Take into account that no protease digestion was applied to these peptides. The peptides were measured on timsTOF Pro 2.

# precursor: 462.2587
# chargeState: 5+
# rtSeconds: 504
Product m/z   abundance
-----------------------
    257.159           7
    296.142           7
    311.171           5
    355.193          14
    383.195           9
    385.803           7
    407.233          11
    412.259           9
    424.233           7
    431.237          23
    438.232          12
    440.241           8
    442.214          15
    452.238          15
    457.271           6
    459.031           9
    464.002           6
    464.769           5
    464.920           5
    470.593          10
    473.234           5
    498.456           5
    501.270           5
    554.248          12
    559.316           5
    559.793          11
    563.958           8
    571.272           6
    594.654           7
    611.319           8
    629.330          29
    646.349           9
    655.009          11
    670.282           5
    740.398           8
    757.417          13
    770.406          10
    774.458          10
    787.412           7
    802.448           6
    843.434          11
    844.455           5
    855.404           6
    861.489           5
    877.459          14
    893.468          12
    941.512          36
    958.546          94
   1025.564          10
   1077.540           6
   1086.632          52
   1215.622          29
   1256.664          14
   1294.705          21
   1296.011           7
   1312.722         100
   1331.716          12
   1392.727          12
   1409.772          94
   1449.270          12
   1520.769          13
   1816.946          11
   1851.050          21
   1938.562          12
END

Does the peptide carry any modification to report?
No reportable modification.

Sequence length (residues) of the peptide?
Residues: 20.

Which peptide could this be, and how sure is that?
* KAKEPSEKPPEKPSKSERVR 0.99

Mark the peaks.
y4 559.316
y5 646.349
y6 774.458
y7 861.489
y7 2+ 431.237
y8 958.546
y9 1086.632
y10 1215.622
y11 1312.722
y11 3+ 438.232
y12 1409.772
y12 3+ 470.593
y15 2+ 877.459
y16 1851.050
b4 457.271
b7 770.406
b11 2+ 611.319
y2-NH3 257.159
y5-NH3 629.330
y6-NH3 757.417
y7-NH3 844.455
y8-NH3 941.512
y11-H2O 1294.705
y12-NH3 1392.727
b4-NH3 440.241
b12-H2O 1331.716
int. KEP 355.193
int. EKPP 452.238
int. KSER 501.270

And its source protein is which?
Microtubule-associated protein 1A (Map1a, P34926), residues 362 to 381 (not unique: other genes encoding it, 1).

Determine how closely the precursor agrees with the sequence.
Compared with the calculated m/z (462.2614), the error amounts to -5.9 ppm.